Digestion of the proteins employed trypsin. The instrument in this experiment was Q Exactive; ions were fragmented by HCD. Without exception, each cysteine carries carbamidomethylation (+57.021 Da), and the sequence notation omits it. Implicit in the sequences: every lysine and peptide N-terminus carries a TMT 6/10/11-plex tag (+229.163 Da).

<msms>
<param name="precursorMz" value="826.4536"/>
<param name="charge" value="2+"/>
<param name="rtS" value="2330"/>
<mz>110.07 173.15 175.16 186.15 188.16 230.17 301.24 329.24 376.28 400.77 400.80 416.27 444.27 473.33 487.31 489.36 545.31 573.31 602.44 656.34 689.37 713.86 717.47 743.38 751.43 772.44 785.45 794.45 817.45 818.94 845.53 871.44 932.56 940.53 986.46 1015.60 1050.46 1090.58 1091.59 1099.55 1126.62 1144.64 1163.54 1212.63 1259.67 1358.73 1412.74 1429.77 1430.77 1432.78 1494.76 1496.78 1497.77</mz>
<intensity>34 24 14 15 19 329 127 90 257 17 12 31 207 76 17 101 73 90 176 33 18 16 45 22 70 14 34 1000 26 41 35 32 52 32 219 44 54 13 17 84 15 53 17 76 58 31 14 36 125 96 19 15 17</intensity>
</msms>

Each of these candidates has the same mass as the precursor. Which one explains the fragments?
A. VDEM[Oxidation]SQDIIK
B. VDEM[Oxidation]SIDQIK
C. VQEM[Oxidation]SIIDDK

A; VDEM[Oxidation]SQDIIK.

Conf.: 0.99
Explained peaks: 794.45 precursor-CH4SO^2+, 230.17 tag ion, 376.28 y1, 986.46 b7-CH4SO, 444.27 b2, 602.44 y3, 301.24 a1, 489.36 y2, 329.24 b1, 573.31 b3, 1099.55 b8-CH4SO, 1212.63 b9-CH4SO, 545.31 a3, 1259.67 y9-CH4SO, 1050.46 b7, 1144.64 y8-CH4SO, 932.56 y6, 717.47 y4, 1015.60 y7-CH4SO, 845.53 y5, 656.34 b4-CH4SO, 871.44 b6-CH4SO, 416.27 a2, 817.45 precursor-H2O^2+, 743.38 b5-CH4SO, 1163.54 b8